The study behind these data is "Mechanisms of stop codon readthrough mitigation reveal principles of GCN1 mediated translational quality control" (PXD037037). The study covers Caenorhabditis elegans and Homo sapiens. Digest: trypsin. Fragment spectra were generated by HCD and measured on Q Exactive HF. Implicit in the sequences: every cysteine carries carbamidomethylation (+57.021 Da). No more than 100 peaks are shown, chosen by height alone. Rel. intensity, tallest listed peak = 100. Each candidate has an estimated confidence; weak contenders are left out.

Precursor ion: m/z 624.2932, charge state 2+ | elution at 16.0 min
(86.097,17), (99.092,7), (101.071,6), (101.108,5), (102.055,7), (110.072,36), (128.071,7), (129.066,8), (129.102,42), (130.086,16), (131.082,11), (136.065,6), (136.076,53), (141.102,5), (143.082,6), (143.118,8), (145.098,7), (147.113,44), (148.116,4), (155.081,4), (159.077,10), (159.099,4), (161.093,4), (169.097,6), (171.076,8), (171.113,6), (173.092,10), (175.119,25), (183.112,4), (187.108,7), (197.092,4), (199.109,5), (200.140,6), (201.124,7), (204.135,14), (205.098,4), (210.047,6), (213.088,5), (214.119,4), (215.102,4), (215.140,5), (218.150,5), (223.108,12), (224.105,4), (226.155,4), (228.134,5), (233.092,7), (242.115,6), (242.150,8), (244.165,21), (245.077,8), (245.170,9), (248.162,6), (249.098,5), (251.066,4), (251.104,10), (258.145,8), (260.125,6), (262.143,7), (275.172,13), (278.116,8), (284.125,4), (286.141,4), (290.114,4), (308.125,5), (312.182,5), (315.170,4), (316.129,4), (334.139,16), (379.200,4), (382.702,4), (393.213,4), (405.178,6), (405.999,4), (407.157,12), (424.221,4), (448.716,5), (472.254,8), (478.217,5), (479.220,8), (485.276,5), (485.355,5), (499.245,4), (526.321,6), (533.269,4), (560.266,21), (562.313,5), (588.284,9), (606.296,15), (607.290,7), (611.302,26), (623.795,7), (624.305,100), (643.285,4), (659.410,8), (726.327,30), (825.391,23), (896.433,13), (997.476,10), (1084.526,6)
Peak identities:
101.071 → Imm-Q
110.072 → Imm-H
136.076 → Imm-Y
175.119 → y1
223.108 → a2
233.092 → b2-H2O
242.115 → internal STA-H2O
251.104 → b2
260.125 → internal STA
286.141 → internal AVD
312.182 → y2
334.139 → b3-H2O
405.178 → b4-H2O
448.716 → y8²⁺
499.245 → y9²⁺
611.302 → y5
726.327 → y6
825.391 → y7
896.433 → y8
997.476 → y9
1084.526 → y10
Interpretation: YSTAVDGNQHR [99%]
Precursor error: +2.2 ppm; Explained intensity: 30%; Backbone bonds with an ion: 8 of 10